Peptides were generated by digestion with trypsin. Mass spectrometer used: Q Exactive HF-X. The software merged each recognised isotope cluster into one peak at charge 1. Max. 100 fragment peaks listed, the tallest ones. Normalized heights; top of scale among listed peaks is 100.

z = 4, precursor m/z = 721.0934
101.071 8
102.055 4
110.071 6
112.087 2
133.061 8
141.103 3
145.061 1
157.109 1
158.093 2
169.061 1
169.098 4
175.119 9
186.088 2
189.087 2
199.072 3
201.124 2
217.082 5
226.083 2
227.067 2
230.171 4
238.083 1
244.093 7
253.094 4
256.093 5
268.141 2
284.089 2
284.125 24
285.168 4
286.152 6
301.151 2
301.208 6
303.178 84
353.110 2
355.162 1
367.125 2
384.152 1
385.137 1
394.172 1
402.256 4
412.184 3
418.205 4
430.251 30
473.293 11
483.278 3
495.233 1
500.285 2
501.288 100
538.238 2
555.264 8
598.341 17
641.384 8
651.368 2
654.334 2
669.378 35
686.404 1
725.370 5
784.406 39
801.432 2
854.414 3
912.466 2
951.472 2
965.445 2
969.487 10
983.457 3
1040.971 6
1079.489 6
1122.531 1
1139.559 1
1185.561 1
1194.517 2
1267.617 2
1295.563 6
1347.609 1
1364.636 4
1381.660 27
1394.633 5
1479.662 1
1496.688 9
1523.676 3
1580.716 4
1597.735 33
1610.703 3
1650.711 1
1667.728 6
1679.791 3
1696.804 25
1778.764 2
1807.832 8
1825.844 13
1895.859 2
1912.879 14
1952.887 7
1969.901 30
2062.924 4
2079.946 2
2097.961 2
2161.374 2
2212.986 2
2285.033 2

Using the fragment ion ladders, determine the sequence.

The precursor's neutral mass is 2880.344 Da, given m/z 721.0934 and charge 4+.

y series, C-terminal end first, starting from the mass of water plus a proton (19.018):
y1 175.119: +156.101 = R
y2 303.178: +128.059 = Q
y3 418.205: +115.027 = D
y4 555.264: +137.059 = H
y5 654.334: +99.070 = V
y6 725.370: +71.036 = A
y7 854.414: +129.044 = E
y8 983.457: +129.043 = E
y9 1139.559: +156.102 = R
y10 1267.617: +128.058 = Q
y11 1381.660: +114.043 = N
y12 1496.688: +115.028 = D
y13 1597.735: +101.047 = T
y14 1696.804: +99.069 = V
y15 1825.844: +129.040 = E
y16 1912.879: +87.035 = S
y17 1969.901: +57.022 = G
y18 2097.961: +128.060 = Q
y19 2212.986: +115.025 = D
From the end of the y ladder to the whole peptide (MH+): 668.37 = a gap (residues unknown)

b ladder, starting at 1.007 for a proton, read from the N-terminus:
b1 301.208: +300.201 = A with the terminal +229.16
b2 430.251: +129.043 = E
b3 501.288: +71.037 = A
b4 598.341: +97.053 = P
b5 669.378: +71.037 = A
b6 784.406: +115.028 = D
b7 912.466: +128.060 = Q
b8 969.487: +57.021 = G
b10 1185.561: +216.074 = possibly D + T, or E + S (order not shown)

Peptide: (tmt)-AEAPADQGSEVTDNQREEAVHDQR | calculated mass: 2880.344 Da.

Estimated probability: 99%
Assigned peaks: 101.071 imm(Q); 102.055 imm(E); 110.071 imm(H); 112.087 imm(R-17); 141.103 int. AP-28; 145.061 int. GS; 157.109 y1-18; 158.093 y1-17; 169.098 int. AP; 175.119 y1; 186.088 int. QG; 189.087 int. SE-28; 199.072 int. SE-18; 201.124 int. VT; 217.082 int. SE; 230.171 cleaved tag; 244.093 int. DQ; 253.094 int. HD; 284.125 int. PAD; 285.168 y2-18; 286.152 y2-17; 301.208 b1; 303.178 y2; 355.162 int. APAD; 402.256 a2; 412.184 int. PADQ; 418.205 y3; 430.251 b2; 473.293 a3; 483.278 b3-18; 501.288 b3; 538.238 y4-17; 555.264 y4; 598.341 b4; 641.384 a5; 651.368 b5-18; 654.334 y5; 669.378 b5; 725.370 y6; 784.406 b6; 854.414 y7; 912.466 b7; 951.472 b8-18; 965.445 y8-18; 969.487 b8; 983.457 y8; 1040.971 y18-17(2+); 1122.531 y9-17; 1139.559 y9; 1185.561 b10; 1267.617 y10; 1364.636 y11-17; 1381.660 y11; 1479.662 y12-17; 1496.688 y12; 1580.716 y13-17; 1597.735 y13; 1679.791 y14-17; 1696.804 y14; 1807.832 y15-18; 1825.844 y15; 1895.859 y16-17; 1912.879 y16; 1952.887 y17-17; 1969.901 y17; 2079.946 y18-18; 2097.961 y18; 2212.986 y19